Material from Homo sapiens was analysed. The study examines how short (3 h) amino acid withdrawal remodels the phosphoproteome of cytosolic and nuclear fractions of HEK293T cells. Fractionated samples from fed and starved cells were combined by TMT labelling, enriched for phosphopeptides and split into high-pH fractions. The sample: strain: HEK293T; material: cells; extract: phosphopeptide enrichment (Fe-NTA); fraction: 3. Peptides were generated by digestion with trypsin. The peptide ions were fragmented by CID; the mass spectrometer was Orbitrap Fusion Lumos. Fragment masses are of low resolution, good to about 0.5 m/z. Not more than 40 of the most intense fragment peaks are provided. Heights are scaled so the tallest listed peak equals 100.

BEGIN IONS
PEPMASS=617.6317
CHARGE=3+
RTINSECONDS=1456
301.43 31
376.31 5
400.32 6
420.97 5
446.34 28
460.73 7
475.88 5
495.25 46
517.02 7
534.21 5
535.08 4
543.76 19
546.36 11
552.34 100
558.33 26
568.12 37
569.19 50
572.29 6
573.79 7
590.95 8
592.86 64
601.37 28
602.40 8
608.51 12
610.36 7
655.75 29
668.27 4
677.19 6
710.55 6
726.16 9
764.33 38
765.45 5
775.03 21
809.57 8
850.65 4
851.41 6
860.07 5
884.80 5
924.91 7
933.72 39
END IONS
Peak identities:
- b1, 301.43
- y4, 400.32
- b7(2+), 460.73
- b9-H3PO4(2+) or y11-H3PO4(2+), 543.76
- b5-H3PO4, 569.19
- b10-H3PO4(2+), 572.29
- y11(2+) or b9(2+), 592.86
- y6, 610.36
- y13-H3PO4(2+), 655.75
- b12-H3PO4(2+), 677.19
- b13-H3PO4(2+) or b12(2+), 726.16
- b6 or y8, 764.33
- b13(2+), 775.03
Suggested sequence: (+229.16)-AAAGS(+79.97)PRS(+79.97)PGPLPGAR (99%)
Modified residues: a TMT 6/10/11-plex tag on the N-terminus, phosphorylation on S5 and phosphorylation on S8 | Calculated mass: 1849.8804 Da | Precursor mass error: -3.8 ppm | Source protein: Insulin gene enhancer protein ISL-2 (ISL2, Q96A47) | Taxon: Homo sapiens | Observed mass: 1849.873 Da